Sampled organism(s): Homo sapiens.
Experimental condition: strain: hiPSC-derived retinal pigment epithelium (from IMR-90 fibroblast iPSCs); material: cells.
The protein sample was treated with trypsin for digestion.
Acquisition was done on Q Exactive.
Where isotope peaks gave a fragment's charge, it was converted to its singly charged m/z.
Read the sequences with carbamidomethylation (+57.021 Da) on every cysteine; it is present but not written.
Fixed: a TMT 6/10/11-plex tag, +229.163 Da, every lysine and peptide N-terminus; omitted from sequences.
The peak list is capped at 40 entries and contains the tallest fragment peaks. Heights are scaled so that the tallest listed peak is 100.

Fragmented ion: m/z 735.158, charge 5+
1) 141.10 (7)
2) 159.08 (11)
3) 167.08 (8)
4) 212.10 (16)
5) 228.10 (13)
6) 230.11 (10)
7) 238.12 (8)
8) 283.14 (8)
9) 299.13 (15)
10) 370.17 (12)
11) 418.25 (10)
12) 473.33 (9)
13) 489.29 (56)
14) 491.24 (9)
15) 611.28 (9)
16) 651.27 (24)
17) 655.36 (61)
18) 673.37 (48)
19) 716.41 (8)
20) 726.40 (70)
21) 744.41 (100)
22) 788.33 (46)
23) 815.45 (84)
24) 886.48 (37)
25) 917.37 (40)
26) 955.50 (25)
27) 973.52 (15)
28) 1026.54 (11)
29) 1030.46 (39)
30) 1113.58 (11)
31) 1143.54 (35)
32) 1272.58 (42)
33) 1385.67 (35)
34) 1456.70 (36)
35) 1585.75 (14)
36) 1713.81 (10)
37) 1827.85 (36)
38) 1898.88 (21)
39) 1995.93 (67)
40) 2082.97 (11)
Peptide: STAPSAAASASASAAASSPAGGGAEALELLEHCGVCR (prob. 99%)
Calculated mass: 3670.7518 Da; Intensity explained: 93%; Protein match: Transcription intermediary factor 1-beta (TRIM28, Q13263); Residues: 33-69; Taxon: Homo sapiens; Neutral mass: 3670.754 Da
Annotated peaks:
1) 141.10 (7) <?>
2) 159.08 (11) <int SA>
3) 167.08 (8) <?>
4) 212.10 (16) <int SAA-H2O>
5) 228.10 (13) <?>
6) 230.11 (10) <int SAA>
7) 238.12 (8) <?>
8) 283.14 (8) <int PAGG>
9) 299.13 (15) <?>
10) 370.17 (12) <?>
11) 418.25 (10) <b2>
12) 473.33 (9) <?>
13) 489.29 (56) <b3>
14) 491.24 (9) <y4>
15) 611.28 (9) <?>
16) 651.27 (24) <y5>
17) 655.36 (61) <b5-H2O>
18) 673.37 (48) <b5>
19) 716.41 (8) <a6>
20) 726.40 (70) <b6-H2O>
21) 744.41 (100) <b6>
22) 788.33 (46) <y6>
23) 815.45 (84) <b7>
24) 886.48 (37) <b8>
25) 917.37 (40) <y7>
26) 955.50 (25) <b9-H2O>
27) 973.52 (15) <b9>
28) 1026.54 (11) <b10-H2O>
29) 1030.46 (39) <y8>
30) 1113.58 (11) <b11-H2O>
31) 1143.54 (35) <y9>
32) 1272.58 (42) <y10>
33) 1385.67 (35) <y11>
34) 1456.70 (36) <y12>
35) 1585.75 (14) <y13>
36) 1713.81 (10) <y15>
37) 1827.85 (36) <y17>
38) 1898.88 (21) <y18>
39) 1995.93 (67) <y19>
40) 2082.97 (11) <y20>